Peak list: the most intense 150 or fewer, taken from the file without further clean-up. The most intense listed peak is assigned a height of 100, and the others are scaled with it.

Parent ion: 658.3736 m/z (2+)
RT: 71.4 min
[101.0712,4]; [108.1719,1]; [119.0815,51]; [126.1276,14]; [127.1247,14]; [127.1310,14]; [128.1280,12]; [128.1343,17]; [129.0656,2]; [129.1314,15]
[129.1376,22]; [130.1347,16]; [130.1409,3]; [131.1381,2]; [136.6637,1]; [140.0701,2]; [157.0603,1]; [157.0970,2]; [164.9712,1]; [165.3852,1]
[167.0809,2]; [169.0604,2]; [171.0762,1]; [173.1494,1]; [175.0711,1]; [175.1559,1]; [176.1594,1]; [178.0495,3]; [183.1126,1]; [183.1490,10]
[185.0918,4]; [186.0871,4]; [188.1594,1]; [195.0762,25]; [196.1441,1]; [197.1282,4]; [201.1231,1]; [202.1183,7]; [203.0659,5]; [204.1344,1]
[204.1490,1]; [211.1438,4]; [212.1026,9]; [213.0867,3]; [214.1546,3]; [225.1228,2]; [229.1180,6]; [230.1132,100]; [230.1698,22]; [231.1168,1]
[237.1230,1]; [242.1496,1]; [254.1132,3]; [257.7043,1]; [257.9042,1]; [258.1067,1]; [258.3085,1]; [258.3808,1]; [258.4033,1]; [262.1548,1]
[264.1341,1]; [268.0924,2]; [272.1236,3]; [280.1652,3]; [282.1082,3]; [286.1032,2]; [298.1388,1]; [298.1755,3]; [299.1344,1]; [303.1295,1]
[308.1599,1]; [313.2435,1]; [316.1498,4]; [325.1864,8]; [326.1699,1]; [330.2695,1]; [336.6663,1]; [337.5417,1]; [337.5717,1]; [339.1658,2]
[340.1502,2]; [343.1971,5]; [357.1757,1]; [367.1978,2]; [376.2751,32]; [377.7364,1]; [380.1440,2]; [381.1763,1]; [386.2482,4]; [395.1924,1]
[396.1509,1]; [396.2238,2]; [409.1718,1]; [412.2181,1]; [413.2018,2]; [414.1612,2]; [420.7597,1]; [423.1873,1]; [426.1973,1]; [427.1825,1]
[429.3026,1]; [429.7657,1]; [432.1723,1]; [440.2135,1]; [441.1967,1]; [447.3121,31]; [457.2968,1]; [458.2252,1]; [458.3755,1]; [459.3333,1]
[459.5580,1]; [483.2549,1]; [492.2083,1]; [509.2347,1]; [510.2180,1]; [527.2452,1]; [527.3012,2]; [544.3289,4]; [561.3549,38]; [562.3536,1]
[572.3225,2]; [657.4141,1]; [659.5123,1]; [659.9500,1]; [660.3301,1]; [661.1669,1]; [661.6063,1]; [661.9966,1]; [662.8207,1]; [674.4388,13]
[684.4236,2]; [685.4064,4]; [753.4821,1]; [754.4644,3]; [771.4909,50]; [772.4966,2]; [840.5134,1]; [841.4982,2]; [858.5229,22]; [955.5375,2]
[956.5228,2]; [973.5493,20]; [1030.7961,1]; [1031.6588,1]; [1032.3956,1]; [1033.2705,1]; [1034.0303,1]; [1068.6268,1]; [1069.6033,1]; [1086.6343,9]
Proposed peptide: TQIDSPLNAK(tmt) (confidence 99%)
PTMs: a TMT 6/10/11-plex tag on K10 | Elemental formula: C54[13C]4H99N14[15N]O19 | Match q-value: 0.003
Peak identities:
ion	m/z
b2	230.1132
y5	771.4909
y3	561.3549
y1	376.2751
y2	447.3121
reporter	129.1376
cleaved tag	230.1698
y6	858.5229
y7	973.5493
reporter	128.1343
reporter	130.1347
reporter	129.1314
reporter	127.1310
reporter	127.1247
reporter	126.1276
y4	674.4388
reporter	128.1280
internal PL-CO	183.1490
y8	1086.6343
b2-H2O	212.1026
b3-H2O	325.1864
a2	202.1183
internal ID	229.1180
internal DS	203.0659
b3	343.1971
internal PL	211.1438
immonium Q	101.0712
y3-NH3	544.3289
internal IDS	316.1498
internal SP	185.0918
y5 2+	386.2482
internal NA	186.0871
internal SPL-H2O	280.1652
internal SPL	298.1755
y5-NH3	754.4644
internal QI-CO	214.1546
b2-NH3	213.0867
reporter	130.1409
y6-NH3	841.4982
internal SP-CO	157.0970
y7-H2O	955.5375
reporter	131.1381
y7-NH3	956.5228
internal PLNA	396.2238
internal IDSP	413.2018
y5 isotope	772.4966
internal SP-H2O	167.0809
y5-NH3 2+	377.7364
y8-NH3	1069.6033
internal DS-CO	175.0711
b4	458.2252
b4-NH3	441.1967
y6 2+	429.7657
internal QID	357.1757
internal IDS-H2O	298.1388
y8-H2O	1068.6268
internal SPLN	412.2181
b3-NH3	326.1699
internal QI	242.1496
b2 isotope	231.1168
y6-H2O	840.5134
b4-H2O	440.2135
b5-H2O	527.2452
y2-H2O	429.3026
internal ID-CO	201.1231
y6-H2O 2+	420.7597
y3 isotope	562.3536

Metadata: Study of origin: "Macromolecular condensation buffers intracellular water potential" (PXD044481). This one is from Mus musculus. The proteins underwent trypsin digestion. The fragmentation method was HCD, and the measurements were made on Q Exactive.